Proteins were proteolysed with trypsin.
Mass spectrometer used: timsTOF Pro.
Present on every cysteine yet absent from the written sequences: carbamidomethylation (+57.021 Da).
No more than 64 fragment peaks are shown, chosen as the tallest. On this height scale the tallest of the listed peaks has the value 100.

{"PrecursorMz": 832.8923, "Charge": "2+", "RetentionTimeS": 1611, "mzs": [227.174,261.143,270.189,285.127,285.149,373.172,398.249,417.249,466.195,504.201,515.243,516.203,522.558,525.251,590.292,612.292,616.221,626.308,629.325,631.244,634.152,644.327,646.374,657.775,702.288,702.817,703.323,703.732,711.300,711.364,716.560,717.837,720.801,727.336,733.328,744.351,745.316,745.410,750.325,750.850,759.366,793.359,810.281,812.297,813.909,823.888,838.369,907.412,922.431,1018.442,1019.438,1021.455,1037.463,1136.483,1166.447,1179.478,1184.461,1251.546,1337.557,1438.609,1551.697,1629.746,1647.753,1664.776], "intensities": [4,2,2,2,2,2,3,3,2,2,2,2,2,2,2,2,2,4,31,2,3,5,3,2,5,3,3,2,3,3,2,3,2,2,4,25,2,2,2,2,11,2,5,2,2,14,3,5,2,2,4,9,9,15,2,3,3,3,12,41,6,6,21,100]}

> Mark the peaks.
- y2+ +IE, 261.143
- y3+ +R, 417.249
- y5+ +PD, 629.325
- y6+ +D, 744.351
- y7+ +Y, 907.412
- y8+ +N, 1021.455
- y9+ +D, 1136.483
- y11+ +SN, 1337.557
- y12+ +T, 1438.609
- y13+ +L, 1551.697
- b2+ +IL, 227.174
- b6+, 644.327
- b12++, 702.817
- b13++ +I, 759.366
- y4-NH3+, 515.243
- y5-NH3+, 612.292
- y6-NH3+, 727.336
- y12-NH3++, 711.300
- b6-H2O+, 626.308
- b9-H2O+, 1018.442
- b9-NH3+, 1019.438
- b13-NH3++, 750.850
- precursor-H2O++, 823.888
- precursor+, 1664.776
- b12++ isotope, 703.323

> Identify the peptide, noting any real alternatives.
ILTSNDNYDPDRIE
Posterior probability: 99%
Competing matches: none